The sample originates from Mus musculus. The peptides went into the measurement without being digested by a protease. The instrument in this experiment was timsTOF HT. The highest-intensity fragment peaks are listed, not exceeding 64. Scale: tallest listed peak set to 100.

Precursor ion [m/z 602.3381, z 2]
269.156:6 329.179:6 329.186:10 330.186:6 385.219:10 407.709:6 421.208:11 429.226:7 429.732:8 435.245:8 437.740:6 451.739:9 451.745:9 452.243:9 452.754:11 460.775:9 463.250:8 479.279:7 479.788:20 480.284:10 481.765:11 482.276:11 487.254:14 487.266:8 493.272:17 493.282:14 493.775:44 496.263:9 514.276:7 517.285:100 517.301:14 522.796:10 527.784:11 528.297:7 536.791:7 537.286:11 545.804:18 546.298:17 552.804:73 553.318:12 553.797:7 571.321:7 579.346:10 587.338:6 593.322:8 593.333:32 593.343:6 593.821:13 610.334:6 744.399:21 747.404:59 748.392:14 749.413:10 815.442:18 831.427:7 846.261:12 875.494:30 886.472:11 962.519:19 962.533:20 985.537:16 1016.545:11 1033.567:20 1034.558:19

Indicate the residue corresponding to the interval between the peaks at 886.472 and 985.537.
Between the peaks lies a gap of 99.065, matching valine (V), for which the residue mass is 99.068.

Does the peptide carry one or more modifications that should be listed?
None.

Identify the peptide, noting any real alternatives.
  VAASKERSGVSL, probability 99%

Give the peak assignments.
329.179 -> b4; 429.732 -> y8-NH3^2; 481.765 -> y9^2; 493.272 -> b10^2; 517.285 -> y10^2; 527.784 -> b11-H2O^2; 536.791 -> b11^2; 552.804 -> y11^2; 593.333 -> parent-H2O^2; 593.821 -> parent-NH3^2; 747.404 -> y7; 875.494 -> y8; 886.472 -> b9; 962.533 -> y9; 985.537 -> b10; 1016.545 -> y10-NH3; 1033.567 -> y10

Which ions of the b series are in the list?
b4, b9, b10 and b11.

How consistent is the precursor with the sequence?
A theoretical m/z of 602.3382 puts the error at -0.2 ppm.

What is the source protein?
Histone H1.2 (H1-2, P15864), residues 48 to 59; the same sequence is also encoded elsewhere (other genes: 2).

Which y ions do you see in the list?
y7, y8, y9, y10 and y11.